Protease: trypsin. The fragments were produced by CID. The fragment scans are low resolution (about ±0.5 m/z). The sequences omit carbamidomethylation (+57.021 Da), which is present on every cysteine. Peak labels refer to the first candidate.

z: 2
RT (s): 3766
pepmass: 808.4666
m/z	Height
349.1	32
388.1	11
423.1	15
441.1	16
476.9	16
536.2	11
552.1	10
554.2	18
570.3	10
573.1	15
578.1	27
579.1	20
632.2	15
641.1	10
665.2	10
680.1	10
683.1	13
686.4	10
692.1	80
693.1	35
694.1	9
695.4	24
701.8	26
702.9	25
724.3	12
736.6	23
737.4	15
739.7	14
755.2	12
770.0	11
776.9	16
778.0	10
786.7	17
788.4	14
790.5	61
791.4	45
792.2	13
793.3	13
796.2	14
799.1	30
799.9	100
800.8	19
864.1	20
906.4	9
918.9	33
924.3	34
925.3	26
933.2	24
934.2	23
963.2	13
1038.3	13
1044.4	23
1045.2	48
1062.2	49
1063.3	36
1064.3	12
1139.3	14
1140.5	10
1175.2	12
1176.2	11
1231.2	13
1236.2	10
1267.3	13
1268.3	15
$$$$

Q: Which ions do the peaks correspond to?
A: 349.1 (y3), 476.9 (y4), 578.1 (y5), 692.1 (y6), 933.2 (y8), 1062.2 (y9), 695.4 (y12 2+), 441.1 (b4), 554.2 (b5), 683.1 (b6), 924.3 (b8), 1038.3 (b9), 423.1 (b4-H2O), 536.2 (b5-H2O), 665.2 (b6-H2O), 793.3 (b7-H2O), 906.4 (b8-H2O), 799.1 (precursor-H2O 2+), 693.1 (y6 M+1), 1063.3 (y9 M+1)

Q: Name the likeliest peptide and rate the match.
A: LITLLEQINTQTTK 0.99

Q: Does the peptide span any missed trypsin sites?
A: No missed cleavages.